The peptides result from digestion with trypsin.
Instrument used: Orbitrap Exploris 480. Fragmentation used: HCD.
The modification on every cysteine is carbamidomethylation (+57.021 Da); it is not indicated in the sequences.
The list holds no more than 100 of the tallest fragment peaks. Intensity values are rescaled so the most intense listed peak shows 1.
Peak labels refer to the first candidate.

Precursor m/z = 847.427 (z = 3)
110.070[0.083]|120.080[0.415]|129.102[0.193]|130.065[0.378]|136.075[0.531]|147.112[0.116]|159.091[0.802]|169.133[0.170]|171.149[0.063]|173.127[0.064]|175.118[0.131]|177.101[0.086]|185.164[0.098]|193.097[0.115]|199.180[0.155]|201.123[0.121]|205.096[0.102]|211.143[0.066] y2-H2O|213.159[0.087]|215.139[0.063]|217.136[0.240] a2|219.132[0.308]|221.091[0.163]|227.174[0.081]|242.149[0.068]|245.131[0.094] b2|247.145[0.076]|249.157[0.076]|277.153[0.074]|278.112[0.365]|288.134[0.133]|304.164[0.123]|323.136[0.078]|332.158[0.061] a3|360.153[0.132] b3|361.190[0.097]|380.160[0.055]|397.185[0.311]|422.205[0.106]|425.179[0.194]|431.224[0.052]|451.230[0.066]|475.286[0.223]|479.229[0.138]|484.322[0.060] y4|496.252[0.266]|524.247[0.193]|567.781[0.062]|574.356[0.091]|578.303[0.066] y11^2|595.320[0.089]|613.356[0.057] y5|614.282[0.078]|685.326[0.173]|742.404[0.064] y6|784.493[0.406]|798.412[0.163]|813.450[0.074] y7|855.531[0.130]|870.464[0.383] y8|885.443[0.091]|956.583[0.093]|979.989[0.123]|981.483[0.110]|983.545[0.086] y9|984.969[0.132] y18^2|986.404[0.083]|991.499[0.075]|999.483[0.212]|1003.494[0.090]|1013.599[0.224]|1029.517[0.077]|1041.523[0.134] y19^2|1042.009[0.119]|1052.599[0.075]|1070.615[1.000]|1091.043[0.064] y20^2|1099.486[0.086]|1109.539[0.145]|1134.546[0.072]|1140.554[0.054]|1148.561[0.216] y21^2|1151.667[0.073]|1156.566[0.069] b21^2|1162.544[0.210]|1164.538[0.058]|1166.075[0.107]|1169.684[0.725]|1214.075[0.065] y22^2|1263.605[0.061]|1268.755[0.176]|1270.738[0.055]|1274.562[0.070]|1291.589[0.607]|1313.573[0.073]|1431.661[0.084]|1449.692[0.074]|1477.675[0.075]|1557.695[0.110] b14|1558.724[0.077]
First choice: IMDVLGRPIDDCGDIGAEEVRPI (good, 90%)
Mods: only the fixed ones
Elemental formula: C107H178N30O37S2
Monoisotopic mass: 2539.2411 Da
Backbone bonds with an ion: 13 of 22
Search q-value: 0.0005
Observed mass: 2539.259 Da
Termini: one end was not made by the enzyme